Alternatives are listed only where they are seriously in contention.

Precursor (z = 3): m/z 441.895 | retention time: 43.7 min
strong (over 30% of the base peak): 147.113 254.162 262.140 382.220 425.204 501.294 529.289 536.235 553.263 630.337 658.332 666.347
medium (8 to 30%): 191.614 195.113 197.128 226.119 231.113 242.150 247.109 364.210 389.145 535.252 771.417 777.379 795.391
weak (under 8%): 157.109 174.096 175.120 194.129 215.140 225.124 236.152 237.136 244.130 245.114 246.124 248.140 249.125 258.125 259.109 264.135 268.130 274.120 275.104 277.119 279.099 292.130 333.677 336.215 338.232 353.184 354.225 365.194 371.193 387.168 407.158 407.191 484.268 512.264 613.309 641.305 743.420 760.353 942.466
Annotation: 147.113 y1 | 262.140 y2 | 425.204 y3 | 553.263 y4 | 666.347 y5 | 333.677 y5^2 | 795.391 y6 | 942.466 y7 | 254.162 b2 | 382.220 b3 | 191.614 b3^2 | 529.289 b4 | 658.332 b5 | 771.417 b6 | 244.130 y2-H2O | 245.114 y2-NH3 | 407.191 y3-H2O | 535.252 y4-H2O | 536.235 y4-NH3 | 268.130 y4-H2O^2 | 777.379 y6-H2O | 236.152 b2-H2O | 237.136 b2-NH3 | 364.210 b3-H2O | 365.194 b3-NH3 | 512.264 b4-NH3 | 641.305 b5-NH3 | 354.225 a3 | 501.294 a4 | 630.337 a5 | 743.420 a6 | 226.119 PQ internal | 242.150 IQ internal | 249.125 FE-CO internal | 259.109 FE-H2O internal | 264.135 QY-CO internal | 277.119 FE internal | 279.099 YD internal | 292.130 QY internal | 353.184 EIQ-H2O internal | 371.193 EIQ internal | 407.158 QYD internal
Possible sequences: {"RPQFEIQYDK": 0.99}
Modifications: none; Elemental formula: C60H90N16O18; Protein: NADH:ubiquinone reductase (non-electrogenic) (CHLRE_05g232200v5, A0A2K3DS00); Taxon: Chlamydomonas reinhardtii; Order not shown by the fragments: R1-P2

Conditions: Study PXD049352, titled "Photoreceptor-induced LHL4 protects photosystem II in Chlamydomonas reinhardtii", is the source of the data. Biological source: Chlamydomonas reinhardtii. The digesting enzyme was trypsin. The instrument was Orbitrap Exploris 480.